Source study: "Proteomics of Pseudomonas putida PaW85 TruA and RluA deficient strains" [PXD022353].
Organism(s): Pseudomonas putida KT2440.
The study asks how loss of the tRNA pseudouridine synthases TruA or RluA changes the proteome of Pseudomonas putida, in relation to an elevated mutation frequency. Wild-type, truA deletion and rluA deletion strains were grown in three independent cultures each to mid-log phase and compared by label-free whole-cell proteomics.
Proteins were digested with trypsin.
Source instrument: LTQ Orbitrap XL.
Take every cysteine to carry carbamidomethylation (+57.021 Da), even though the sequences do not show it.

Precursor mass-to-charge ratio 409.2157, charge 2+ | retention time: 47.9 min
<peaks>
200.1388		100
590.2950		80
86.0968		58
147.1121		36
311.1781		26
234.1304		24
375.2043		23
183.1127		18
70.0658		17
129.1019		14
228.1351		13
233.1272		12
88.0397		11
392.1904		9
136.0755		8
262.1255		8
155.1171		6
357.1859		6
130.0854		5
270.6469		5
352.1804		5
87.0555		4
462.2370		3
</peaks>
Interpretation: NLGASPMK
Match confidence: 95%
PTMs: none
Theoretical neutral mass: 816.4164 Da
Precursor mass error: +0.6 ppm
Backbone bonds with an ion: 4 of 7
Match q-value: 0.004
Source protein: Protein translocase subunit SecD (secD, Q88PL5)
Location: 117-124
Protein's organism: Pseudomonas putida
Measured neutral mass: 816.417 Da
Stretches of unproven order: N1-L2, G3-A4, P6-M7
Assignments: Imm-P 70.0658; Imm-L/I 86.0968; a1 87.0555; y1-18 129.1019; y1-17 130.0854; y1 147.1121; a2 200.1388; b2 228.1351; y3 375.2043; y4 462.2370; y6 590.2950